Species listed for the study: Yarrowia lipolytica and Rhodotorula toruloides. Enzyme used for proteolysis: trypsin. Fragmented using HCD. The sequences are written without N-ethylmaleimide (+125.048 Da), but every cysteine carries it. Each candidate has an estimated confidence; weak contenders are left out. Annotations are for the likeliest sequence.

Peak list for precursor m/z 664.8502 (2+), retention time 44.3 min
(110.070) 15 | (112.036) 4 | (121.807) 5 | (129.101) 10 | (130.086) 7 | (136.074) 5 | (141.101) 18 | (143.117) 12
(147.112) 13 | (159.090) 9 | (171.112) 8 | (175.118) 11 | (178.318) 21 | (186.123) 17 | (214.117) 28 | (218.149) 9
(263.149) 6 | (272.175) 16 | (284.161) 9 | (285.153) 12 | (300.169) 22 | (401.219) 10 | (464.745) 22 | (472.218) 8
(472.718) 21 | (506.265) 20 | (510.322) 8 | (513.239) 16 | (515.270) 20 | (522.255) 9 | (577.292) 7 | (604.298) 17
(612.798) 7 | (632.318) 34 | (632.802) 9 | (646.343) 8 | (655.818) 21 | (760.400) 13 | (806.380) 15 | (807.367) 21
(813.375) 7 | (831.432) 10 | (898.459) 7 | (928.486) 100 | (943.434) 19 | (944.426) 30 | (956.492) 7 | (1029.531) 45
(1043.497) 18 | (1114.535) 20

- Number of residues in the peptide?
  A total of 12 residues.

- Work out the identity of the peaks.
  928.486 -> y9; 1029.531 -> y10; 464.745 -> y9²⁺; 300.169 -> b2; 506.265 -> y10-H2O²⁺; 515.270 -> y10²⁺; 272.175 -> a2; 760.400 -> y7; 175.118 -> y1; 401.219 -> b3; 831.432 -> y8; 159.090 -> imm(W); 956.492 -> b9

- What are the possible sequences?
  #1 IWTPAQTSAPTR 0.99

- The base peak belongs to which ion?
  At m/z 928.486: y9, corresponding to the last 9 residues (PAQTSAPTR), charge 1+.